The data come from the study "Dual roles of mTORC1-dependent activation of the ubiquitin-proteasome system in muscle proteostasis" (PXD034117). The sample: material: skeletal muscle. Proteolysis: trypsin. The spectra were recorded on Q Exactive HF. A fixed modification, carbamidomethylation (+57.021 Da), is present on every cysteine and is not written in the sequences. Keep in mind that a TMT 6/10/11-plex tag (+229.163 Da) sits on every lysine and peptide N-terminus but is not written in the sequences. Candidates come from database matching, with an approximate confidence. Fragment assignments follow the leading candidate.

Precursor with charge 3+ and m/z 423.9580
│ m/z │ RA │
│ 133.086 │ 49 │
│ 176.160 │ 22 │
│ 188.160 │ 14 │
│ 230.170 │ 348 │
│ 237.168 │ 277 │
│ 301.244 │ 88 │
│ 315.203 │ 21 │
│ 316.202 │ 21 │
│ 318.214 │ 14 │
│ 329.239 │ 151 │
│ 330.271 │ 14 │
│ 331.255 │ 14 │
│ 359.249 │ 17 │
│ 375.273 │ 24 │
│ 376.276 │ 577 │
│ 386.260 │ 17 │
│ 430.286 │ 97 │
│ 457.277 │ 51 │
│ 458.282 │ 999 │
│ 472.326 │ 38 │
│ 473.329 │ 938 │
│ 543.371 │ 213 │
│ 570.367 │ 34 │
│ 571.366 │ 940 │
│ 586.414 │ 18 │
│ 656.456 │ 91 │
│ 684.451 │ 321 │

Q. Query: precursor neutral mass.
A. The m/z less the proton mass (1.00728), all multiplied by 3, is 1268.852 Da.

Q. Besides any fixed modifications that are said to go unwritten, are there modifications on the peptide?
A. No modifications to list.

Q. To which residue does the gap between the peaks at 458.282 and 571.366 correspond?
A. Subtraction gives 113.084, which matches the residue mass of leucine or isoleucine (L/I) (113.084).

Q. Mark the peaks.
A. 458.28 -> b2, 571.37 -> b3, 473.33 -> y2, 376.28 -> y1, 230.17 -> whole tag, 684.45 -> b4, 237.17 -> y2 2+, 543.37 -> a3, 329.24 -> b1, 430.29 -> a2, 656.46 -> a4, 301.24 -> a1, 586.41 -> y3, 359.25 -> y1-NH3

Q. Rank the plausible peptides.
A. VELLLPK
Probability: 0.90
Other candidates: VEILIPK (0.10)

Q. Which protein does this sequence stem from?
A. Zinc finger protein 142 (Znf142, G5E869), residues 1135 to 1141 (shared; other genes: 3).

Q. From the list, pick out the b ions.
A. b1, b2, b3 and b4.

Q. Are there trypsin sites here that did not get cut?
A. Count: 0.